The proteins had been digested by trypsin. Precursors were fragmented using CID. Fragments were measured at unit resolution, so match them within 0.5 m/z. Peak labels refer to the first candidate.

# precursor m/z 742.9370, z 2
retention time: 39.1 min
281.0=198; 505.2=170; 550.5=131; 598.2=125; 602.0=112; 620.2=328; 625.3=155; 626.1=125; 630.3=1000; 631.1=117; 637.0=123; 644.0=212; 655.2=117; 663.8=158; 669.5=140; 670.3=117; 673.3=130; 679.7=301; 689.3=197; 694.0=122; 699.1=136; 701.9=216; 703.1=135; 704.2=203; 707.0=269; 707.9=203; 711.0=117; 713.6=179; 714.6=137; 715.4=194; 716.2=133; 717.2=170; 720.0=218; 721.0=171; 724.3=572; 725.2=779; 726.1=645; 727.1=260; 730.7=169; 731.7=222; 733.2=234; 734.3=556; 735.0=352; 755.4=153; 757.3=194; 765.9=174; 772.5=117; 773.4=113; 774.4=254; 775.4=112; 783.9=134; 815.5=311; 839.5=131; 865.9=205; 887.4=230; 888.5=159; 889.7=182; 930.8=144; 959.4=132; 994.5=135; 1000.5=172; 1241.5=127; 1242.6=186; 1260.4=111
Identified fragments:
673.3 y7
774.4 y8 +T
887.4 y9 +I
1000.5 y10 +I
598.2 b5
734.3 precursor-H2O²⁺
775.4 y8 isotope
888.5 y9 isotope
Top hit: KQDIIITGASTLPK
Certainty: 0.90
Competing matches: none in contention
PTMs: none; Formula: C66H117N17O21; Calculated monoisotopic mass: 1483.8610 Da; Mass error: -1.0 ppm; Matched intensity: 13%; Neutral mass: 1483.859 Da; Order not shown by the fragments: K1-I4, G8-K14